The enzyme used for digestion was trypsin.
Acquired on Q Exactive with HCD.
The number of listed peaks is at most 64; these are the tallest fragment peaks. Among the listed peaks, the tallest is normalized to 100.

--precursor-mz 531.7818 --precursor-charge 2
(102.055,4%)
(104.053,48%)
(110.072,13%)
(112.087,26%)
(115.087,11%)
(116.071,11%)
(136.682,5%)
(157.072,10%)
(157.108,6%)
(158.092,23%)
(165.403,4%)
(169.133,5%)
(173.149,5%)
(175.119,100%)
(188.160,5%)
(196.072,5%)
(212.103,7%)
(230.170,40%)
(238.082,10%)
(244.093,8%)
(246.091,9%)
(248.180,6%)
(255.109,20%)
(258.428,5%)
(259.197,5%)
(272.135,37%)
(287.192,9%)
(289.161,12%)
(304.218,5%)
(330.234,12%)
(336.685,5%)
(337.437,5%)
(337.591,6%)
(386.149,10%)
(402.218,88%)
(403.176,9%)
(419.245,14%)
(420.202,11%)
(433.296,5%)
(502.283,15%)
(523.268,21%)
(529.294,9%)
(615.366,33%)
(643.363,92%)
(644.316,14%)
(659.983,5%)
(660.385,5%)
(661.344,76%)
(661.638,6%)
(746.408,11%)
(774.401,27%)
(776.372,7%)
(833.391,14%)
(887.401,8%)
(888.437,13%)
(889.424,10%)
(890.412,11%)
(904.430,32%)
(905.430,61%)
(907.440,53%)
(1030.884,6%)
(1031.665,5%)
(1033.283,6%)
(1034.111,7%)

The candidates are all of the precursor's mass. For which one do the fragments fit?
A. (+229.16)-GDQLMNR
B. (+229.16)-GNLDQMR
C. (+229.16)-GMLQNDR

Best fit: A

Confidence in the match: highly likely, 90%
Interpreted peaks:
* 175.12 = y1
* 289.16 = y2
* 420.20 = y3
* 661.34 = y5
* 776.37 = y6
* 287.19 = b1
* 402.22 = b2
* 643.36 = b4
* 774.40 = b5
* 888.44 = b6
* 157.11 = y1-H2O
* 158.09 = y1-NH3
* 272.14 = y2-NH3
* 403.18 = y3-NH3
* 644.32 = y5-NH3
* 259.20 = a1
* 502.28 = a3
* 615.37 = a4
* 746.41 = a5
* 523.27 = p-NH3++
* 244.09 = internal-DQ
* 246.09 = internal-MN
* 104.05 = immonium M
* 112.09 = immonium R-NH3
* 230.17 = cleaved tag